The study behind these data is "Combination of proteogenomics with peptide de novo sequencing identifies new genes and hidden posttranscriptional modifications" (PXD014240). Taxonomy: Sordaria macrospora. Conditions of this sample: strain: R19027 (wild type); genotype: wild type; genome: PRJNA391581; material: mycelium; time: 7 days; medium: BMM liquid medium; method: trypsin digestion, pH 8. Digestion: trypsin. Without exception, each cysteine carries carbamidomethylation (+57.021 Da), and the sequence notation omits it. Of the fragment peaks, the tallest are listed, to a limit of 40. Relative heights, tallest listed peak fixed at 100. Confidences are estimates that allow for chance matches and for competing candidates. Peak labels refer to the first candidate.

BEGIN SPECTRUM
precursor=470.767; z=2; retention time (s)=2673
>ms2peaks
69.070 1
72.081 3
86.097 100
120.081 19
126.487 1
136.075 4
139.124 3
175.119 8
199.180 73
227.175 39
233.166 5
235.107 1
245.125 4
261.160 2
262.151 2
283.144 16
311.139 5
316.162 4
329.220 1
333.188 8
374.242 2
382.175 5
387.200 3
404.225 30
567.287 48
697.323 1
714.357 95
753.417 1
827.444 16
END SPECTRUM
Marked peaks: 86.097 immonium L/I; 120.081 immonium F; 136.075 immonium Y; 175.119 y1; 199.180 a2; 227.175 b2; 233.166 int LF-CO; 235.107 int YA; 245.125 y2-NH3; 261.160 int LF; 262.151 y2; 283.144 int FY-CO; 311.139 int FY; 316.162 y3-NH3; 333.188 y3; 374.242 b3; 382.175 int FYA; 387.200 y4-NH3; 404.225 y4; 567.287 y5; 697.323 y6-NH3; 714.357 y6; 827.444 y7
First choice: ILFYAASR
Probability: 99%
Alternative assignments: none in contention
PTMs: none
Theoretical neutral mass: 939.5178 Da
Explained intensity: 98%
From protein: 5-oxoprolinase (SMACR_03136, A0A8S8ZXX1)
Species: Sordaria macrospora
Measured neutral mass: 939.519 Da
Order not fixed by the main ion series: none